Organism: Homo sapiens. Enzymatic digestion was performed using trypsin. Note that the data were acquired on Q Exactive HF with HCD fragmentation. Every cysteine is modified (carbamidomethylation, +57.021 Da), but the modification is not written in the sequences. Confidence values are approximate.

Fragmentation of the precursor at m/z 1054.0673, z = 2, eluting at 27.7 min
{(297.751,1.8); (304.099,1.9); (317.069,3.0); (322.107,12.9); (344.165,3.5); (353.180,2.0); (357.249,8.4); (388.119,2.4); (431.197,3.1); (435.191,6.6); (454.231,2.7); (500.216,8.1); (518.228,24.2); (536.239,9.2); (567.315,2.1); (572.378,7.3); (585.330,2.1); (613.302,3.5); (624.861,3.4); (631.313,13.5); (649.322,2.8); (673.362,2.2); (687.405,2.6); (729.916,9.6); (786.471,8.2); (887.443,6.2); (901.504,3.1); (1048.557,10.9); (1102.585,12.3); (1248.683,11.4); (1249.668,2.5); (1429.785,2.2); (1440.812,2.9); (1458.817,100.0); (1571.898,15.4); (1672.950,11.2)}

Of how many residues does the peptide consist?
It contains 19 residues.

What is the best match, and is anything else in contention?
SSM[+15.9949]LTLPLSLFDVDSKPLK
Confidence: 99%

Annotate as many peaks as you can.
y13 1458.82, b5-H2O 518.23, y14 1571.90, b6-H2O 631.31, b3 322.11, y11 1248.68, y15 1672.95, y9 1048.56, y13++ 729.92, b5 536.24, y3 357.25, y7 786.47, y5 572.38, b4 435.19, y8 901.50, y13-H2O 1440.81, b6 649.32, y6 687.41, b3-H2O 304.10

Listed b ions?
b3, b4, b5 and b6.

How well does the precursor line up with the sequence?
The theoretical m/z is 1054.0714, which gives an error of -3.9 ppm.

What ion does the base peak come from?
m/z 1458.817 corresponds to y13, i.e. the last 13 residues (PLSLFDVDSKPLK), charge 1+.

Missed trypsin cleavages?
The peptide contains none.